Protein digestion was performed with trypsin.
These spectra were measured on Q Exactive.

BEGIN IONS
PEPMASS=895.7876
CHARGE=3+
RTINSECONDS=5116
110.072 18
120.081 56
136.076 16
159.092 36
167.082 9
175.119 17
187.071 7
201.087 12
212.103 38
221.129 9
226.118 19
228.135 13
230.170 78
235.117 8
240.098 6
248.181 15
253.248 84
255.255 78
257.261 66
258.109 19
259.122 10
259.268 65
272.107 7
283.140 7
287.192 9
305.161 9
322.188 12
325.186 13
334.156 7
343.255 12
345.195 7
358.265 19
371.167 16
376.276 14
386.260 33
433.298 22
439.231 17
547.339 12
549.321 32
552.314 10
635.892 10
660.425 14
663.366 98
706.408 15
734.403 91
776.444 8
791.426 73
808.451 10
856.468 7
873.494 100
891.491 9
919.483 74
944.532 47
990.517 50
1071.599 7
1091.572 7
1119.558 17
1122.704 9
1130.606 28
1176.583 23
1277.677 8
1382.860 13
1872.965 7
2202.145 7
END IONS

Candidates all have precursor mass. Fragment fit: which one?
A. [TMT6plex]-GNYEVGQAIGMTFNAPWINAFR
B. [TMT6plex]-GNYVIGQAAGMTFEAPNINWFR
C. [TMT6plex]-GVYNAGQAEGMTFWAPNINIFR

(C)
Matches among the b and y ions: 3 for A, 5 for B and 17 for C.

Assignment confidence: high, 99%
Interpreted peaks:
120.081: imm(F)
136.076: imm(Y)
159.092: imm(W)
175.119: y1
187.071: int EG
201.087: int AE
212.103: int PN
228.135: int NI
230.170: intact tag
240.098: int AEG-H2O
258.109: int AEG
283.140: int APN
287.192: b1
305.161: y2-NH3
322.188: y2
325.186: int PNI
334.156: int FW
358.265: a2
371.167: int NAGQ
386.260: b2
439.231: int PNIN
549.321: b3
552.314: int PNINI
663.366: b4
706.408: a5
734.403: b5
776.444: y6
791.426: b6
856.468: y7-NH3
873.494: y7
891.491: a7
919.483: b7
944.532: y8
990.517: b8
1091.572: a9
1119.558: b9
1130.606: y9
1176.583: b10
1277.677: y10